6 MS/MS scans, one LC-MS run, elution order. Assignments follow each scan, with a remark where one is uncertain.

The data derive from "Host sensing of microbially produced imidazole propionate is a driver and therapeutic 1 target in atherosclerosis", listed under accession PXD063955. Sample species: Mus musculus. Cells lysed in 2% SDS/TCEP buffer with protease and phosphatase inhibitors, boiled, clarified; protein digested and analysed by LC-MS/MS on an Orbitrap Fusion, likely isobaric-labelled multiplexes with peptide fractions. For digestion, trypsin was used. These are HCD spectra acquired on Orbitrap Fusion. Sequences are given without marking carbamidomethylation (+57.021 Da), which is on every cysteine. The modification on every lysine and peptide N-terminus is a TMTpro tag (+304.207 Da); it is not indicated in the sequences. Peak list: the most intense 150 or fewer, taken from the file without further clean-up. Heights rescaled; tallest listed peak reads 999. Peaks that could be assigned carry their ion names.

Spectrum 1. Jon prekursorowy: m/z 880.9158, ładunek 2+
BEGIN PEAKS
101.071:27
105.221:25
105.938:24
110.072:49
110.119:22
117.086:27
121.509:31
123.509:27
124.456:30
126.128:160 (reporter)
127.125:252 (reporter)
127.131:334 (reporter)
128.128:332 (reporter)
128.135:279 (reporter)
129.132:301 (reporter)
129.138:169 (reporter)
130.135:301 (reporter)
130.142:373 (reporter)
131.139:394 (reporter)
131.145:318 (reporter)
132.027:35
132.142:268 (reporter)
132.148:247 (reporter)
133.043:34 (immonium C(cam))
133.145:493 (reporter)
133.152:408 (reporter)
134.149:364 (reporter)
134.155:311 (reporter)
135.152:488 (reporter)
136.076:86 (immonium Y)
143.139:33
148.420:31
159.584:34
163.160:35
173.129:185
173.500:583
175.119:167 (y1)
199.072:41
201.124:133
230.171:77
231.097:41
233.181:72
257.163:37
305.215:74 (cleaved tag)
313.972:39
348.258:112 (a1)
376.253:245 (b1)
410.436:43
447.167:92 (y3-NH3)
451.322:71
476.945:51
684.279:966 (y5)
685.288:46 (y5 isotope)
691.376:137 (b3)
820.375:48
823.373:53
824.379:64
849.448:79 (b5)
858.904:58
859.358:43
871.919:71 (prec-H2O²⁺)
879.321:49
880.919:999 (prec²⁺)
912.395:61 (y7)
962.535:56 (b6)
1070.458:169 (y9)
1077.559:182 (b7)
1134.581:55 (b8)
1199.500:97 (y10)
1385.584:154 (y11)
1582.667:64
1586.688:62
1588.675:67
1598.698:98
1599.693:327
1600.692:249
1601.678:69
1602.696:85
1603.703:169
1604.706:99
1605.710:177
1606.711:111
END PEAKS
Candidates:
1. AWEGTLDGYCER: 99%
Calculated mass: 1759.8160 Da

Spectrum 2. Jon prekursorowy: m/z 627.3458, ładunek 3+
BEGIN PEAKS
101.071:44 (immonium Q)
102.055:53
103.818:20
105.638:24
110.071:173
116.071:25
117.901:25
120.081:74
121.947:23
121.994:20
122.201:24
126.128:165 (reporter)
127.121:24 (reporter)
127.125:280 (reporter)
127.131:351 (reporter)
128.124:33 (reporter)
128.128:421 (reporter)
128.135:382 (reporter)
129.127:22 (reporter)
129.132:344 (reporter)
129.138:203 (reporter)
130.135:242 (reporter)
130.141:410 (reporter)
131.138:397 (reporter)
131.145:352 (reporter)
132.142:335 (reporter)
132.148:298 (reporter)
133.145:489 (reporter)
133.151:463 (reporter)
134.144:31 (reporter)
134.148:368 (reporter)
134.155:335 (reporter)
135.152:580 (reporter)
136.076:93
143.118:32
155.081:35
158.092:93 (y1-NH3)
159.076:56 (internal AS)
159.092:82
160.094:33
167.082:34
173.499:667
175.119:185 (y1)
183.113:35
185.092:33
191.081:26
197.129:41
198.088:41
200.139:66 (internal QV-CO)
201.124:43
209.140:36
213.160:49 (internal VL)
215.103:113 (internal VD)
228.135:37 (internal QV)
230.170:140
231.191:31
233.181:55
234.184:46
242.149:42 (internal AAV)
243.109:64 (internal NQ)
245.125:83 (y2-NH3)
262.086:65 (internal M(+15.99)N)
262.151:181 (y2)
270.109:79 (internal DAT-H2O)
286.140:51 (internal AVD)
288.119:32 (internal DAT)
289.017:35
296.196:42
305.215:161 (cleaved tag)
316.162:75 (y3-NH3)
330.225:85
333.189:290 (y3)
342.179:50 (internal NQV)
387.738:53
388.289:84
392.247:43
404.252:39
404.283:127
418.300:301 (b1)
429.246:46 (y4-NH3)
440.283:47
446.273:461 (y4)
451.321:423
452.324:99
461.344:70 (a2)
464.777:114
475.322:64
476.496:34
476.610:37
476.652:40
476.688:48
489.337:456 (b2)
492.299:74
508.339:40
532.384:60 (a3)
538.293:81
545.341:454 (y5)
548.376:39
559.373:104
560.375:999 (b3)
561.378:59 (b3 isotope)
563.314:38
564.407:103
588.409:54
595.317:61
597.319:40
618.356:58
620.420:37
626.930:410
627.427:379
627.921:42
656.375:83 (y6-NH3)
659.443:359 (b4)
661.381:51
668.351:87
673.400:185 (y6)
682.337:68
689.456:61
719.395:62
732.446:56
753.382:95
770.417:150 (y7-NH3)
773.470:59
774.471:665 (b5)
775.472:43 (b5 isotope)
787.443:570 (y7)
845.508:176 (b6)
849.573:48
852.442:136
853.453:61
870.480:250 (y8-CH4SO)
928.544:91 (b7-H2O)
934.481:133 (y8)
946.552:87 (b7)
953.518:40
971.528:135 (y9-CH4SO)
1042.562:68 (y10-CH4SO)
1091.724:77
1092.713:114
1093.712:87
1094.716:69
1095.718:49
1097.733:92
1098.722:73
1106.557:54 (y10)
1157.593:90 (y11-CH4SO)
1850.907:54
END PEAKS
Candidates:
1. LAAVDATM(+15.99)NQVLASR: 99%
Calculated mass: 1879.0158 Da | Protein's organism: Mus musculus

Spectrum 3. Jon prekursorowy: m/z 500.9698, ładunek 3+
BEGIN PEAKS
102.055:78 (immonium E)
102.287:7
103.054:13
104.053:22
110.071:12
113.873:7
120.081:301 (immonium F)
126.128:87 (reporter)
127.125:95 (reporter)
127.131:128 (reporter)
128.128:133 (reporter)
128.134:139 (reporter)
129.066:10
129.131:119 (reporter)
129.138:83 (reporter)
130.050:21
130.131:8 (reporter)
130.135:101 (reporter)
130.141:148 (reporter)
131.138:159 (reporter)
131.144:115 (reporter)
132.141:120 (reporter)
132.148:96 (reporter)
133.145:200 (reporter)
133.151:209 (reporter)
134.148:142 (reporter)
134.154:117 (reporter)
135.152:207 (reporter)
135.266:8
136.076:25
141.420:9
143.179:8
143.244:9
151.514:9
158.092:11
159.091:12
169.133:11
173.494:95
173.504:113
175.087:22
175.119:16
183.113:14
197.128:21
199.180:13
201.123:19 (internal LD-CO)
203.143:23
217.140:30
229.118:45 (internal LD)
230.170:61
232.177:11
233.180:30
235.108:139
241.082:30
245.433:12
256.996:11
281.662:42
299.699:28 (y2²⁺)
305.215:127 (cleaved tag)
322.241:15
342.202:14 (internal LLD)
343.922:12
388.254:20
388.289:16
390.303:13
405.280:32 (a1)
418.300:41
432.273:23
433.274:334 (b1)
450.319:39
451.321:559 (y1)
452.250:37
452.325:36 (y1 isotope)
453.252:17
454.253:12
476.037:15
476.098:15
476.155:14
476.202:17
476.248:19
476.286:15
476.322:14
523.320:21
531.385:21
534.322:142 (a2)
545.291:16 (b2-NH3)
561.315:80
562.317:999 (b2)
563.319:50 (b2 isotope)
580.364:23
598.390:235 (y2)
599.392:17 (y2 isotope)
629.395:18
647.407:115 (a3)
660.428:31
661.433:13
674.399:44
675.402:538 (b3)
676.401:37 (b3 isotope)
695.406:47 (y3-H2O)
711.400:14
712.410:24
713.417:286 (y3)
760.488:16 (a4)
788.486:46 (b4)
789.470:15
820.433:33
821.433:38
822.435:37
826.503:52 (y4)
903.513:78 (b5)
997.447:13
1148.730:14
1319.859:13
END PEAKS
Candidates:
1. QELLDFK: 65%
2. QELIDFK: 35%

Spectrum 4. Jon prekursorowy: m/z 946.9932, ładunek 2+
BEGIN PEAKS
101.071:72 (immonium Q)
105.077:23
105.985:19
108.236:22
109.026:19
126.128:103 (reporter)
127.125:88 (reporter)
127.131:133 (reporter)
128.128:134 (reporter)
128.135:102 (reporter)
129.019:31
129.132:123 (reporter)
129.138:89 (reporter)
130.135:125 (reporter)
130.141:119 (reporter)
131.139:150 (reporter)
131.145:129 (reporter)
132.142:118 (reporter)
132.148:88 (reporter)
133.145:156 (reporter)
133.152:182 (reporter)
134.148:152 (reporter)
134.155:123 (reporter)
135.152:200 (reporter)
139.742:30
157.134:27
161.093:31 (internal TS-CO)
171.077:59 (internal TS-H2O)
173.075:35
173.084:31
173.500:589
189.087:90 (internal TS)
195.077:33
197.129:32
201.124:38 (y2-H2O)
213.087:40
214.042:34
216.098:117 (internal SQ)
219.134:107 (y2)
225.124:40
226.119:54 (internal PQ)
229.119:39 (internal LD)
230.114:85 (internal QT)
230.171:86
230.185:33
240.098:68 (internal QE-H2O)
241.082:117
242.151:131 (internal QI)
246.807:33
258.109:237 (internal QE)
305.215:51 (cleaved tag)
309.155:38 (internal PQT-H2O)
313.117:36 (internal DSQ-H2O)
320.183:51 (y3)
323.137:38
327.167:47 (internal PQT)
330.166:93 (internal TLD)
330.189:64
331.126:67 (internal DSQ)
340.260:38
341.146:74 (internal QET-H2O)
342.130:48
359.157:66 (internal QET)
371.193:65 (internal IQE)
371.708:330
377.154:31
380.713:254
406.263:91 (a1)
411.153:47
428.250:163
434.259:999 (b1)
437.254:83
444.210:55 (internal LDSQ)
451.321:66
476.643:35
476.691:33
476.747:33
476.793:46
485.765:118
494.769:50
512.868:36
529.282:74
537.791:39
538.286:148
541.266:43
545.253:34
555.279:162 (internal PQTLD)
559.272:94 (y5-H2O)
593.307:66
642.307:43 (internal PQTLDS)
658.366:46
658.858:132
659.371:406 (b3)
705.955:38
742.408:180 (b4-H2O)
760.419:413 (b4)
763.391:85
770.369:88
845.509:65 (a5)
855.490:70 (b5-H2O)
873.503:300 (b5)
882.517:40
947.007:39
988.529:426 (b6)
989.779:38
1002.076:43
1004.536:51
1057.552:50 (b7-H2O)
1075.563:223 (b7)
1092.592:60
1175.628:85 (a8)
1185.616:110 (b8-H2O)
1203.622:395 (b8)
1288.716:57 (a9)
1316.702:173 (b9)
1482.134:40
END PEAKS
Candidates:
1. EPQTLDSQIQETSI: 99%
Calculated mass: 1891.9699 Da | Protein's organism: Mus musculus

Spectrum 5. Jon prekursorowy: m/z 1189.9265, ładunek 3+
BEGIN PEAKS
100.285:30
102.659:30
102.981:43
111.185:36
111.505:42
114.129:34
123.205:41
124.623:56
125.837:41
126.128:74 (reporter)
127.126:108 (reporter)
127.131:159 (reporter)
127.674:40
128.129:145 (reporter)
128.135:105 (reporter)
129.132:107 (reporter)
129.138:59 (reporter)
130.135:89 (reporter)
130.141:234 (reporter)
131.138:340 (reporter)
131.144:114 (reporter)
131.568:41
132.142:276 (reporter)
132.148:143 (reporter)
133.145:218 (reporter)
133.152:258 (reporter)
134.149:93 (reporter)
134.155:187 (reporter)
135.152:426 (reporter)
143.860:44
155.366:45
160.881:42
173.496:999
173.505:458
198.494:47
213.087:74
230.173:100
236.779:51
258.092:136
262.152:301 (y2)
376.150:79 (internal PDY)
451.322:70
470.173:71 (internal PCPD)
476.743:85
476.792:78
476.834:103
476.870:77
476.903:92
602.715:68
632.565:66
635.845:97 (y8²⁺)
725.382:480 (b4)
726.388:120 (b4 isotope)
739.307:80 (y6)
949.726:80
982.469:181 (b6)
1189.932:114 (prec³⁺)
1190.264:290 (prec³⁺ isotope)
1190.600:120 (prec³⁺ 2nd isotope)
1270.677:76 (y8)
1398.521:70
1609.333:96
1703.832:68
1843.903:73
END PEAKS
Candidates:
1. GSFEPCPDYILGQTAEIDKVTCTDSR: 60%
2. another sequence or form: 40%

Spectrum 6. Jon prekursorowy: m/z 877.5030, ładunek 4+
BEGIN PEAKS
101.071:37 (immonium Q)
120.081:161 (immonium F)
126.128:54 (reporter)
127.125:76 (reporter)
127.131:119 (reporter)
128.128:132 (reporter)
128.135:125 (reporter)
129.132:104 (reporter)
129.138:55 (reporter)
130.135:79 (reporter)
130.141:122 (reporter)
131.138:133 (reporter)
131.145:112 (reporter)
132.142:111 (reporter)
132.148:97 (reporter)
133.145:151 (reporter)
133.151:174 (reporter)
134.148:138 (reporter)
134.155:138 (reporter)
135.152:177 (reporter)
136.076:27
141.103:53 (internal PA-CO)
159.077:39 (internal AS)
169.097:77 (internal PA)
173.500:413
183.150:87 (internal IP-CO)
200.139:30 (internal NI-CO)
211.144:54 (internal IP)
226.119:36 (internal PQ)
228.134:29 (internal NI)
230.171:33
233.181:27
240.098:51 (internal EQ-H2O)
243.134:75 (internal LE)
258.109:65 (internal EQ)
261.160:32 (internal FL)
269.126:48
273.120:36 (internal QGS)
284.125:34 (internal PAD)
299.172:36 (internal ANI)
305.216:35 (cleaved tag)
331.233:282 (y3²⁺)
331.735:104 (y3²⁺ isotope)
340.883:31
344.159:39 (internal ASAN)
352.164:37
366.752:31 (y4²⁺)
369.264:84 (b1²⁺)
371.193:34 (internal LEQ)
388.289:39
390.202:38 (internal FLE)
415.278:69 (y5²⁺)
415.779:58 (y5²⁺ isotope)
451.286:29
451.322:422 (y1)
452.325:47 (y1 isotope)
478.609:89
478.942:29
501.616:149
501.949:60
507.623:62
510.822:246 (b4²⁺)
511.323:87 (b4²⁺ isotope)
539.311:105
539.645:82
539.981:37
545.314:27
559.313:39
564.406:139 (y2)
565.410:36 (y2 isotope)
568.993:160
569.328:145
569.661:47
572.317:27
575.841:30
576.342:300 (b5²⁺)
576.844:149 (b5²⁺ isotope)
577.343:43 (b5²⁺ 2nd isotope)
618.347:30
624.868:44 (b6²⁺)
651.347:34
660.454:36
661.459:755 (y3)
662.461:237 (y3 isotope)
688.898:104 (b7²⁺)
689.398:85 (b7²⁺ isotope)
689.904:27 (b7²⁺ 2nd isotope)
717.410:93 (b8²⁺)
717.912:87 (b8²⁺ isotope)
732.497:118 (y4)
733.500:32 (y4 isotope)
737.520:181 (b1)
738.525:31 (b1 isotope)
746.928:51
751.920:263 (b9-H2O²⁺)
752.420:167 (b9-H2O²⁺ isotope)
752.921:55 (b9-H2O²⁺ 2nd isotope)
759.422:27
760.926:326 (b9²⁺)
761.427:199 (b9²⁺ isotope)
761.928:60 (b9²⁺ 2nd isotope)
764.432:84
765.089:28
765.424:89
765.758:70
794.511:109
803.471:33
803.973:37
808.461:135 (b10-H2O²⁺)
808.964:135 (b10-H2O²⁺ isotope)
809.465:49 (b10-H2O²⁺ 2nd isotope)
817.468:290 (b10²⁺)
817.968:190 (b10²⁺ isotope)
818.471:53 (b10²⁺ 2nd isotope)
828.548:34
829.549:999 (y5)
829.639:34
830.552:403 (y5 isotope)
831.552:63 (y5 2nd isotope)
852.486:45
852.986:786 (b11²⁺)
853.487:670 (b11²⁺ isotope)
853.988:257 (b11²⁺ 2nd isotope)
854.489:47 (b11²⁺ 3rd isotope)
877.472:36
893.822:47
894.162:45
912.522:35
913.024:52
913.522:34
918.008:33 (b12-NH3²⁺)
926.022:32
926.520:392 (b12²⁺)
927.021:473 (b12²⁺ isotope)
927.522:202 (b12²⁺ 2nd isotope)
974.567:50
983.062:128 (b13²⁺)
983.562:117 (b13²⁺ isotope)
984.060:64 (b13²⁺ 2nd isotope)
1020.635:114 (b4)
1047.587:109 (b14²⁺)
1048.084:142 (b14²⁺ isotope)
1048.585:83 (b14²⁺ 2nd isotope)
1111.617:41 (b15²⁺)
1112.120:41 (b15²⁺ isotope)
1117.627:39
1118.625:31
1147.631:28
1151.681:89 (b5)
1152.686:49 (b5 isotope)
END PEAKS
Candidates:
1. KPADMPQGSLAFLEQASANIPAPLK: 99%
Calculated mass: 3505.9788 Da | Protein's organism: Mus musculus
Likely also present: CSVLPLSQNQEFMPFVK, 3+, precursor 878.15. Ions: b3 651.347, b4 764.432, y4 794.511, b6 974.567